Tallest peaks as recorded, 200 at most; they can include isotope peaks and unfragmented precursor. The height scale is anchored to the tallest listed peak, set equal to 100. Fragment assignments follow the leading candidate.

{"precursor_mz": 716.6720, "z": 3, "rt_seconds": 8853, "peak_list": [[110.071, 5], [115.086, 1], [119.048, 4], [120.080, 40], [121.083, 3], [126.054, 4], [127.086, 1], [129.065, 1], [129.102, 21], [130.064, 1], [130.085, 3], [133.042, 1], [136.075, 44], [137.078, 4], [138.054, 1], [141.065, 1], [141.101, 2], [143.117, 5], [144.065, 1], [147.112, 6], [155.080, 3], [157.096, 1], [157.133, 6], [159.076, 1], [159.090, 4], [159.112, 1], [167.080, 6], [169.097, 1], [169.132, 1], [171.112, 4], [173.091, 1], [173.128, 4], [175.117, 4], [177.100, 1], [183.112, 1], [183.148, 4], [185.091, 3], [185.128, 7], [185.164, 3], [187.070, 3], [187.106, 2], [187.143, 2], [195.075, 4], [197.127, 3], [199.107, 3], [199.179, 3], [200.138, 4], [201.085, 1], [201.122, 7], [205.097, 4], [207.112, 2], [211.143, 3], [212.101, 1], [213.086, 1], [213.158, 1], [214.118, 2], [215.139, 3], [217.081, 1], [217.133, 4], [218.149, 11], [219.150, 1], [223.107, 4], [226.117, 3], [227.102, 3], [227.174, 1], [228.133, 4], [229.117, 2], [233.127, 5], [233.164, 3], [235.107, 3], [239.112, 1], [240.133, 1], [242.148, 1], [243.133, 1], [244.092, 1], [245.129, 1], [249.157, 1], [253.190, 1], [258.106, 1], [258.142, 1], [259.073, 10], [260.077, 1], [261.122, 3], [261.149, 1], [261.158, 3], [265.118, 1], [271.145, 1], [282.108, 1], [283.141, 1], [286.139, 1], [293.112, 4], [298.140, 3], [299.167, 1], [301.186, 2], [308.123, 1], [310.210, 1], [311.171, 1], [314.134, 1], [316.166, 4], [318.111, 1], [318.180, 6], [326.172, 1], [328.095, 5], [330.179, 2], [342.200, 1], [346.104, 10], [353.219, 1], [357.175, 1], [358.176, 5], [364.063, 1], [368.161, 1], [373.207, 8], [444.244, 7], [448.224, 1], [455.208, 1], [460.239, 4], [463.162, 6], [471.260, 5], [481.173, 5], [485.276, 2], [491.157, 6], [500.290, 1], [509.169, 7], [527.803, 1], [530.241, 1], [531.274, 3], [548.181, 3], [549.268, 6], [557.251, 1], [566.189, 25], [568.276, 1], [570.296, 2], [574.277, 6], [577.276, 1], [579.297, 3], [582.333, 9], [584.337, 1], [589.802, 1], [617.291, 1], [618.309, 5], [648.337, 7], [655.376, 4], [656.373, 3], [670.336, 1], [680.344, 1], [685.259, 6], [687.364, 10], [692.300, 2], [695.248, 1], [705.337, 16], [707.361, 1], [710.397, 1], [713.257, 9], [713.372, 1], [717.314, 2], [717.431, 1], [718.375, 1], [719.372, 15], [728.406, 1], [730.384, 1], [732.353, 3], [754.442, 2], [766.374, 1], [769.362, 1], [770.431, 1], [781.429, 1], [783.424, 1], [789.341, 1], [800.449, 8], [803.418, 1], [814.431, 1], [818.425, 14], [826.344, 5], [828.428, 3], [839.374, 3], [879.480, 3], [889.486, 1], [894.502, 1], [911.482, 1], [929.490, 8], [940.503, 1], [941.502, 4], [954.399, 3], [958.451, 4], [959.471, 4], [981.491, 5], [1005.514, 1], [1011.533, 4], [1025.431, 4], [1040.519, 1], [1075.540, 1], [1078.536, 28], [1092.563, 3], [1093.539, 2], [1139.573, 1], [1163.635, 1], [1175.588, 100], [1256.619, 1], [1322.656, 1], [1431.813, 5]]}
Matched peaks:
147.112  y1
218.149  y2
444.244  y4
531.274  y5
618.309  y6
705.337  y7
818.425  y8
981.491  y9
1078.536  y10
1175.588  y11
1322.656  y12
718.375  y13(2+)
259.073  b2
346.104  b3
509.169  b4
566.189  b5
713.257  b6
826.344  b7
129.102  y1-18
130.085  y1-17
200.138  y2-18
201.122  y2-17
579.297  y11-18(2+)
195.075  b2-64
282.108  b3-64
328.095  b3-18
491.157  b4-18
548.181  b5-18
695.248  b6-18
318.111  a3
481.173  a4
685.259  a6
157.096  internal SP-28
167.080  internal SP-18
173.091  internal EA-28
177.100  internal GF-28
185.091  internal SP
199.107  internal PE-28
201.085  internal EA
205.097  internal GF
217.133  internal FP-28
227.102  internal PE
233.127  internal PY-28
233.164  internal FL-28
245.129  internal FP
261.122  internal PY
261.158  internal FL
298.140  internal PEA
308.123  internal SYG
314.134  internal SPE
318.180  internal GFL
358.176  internal PPY
368.161  internal YGF
471.260  internal PPYL
120.080  immonium F
136.075  immonium Y
121.083  immonium F iso1
137.078  immonium Y iso1
219.150  y2 iso1
260.077  b2 iso1
Peptide matches: {"(-17.03)-QM(+15.99)SYGFLFPPYLSSSPEAK": "99%"}
Elemental formula: C101H142N20O30S
Theoretical neutral mass: 2146.9921 Da
Mass error: +0.9 ppm
Matched intensity: 59%
Backbone bonds with an ion: 16 of 18
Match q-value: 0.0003

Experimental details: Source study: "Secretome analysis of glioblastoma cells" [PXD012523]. Origin (species): Homo sapiens. Conditions of this sample: strain: LN308 glioblastoma cell line; material: conditioned medium (secretome); medium: serum-free DMEM; extract: ethanol-precipitated proteins, tryptic digest. The sample was digested using trypsin. Spectra from Q Exactive.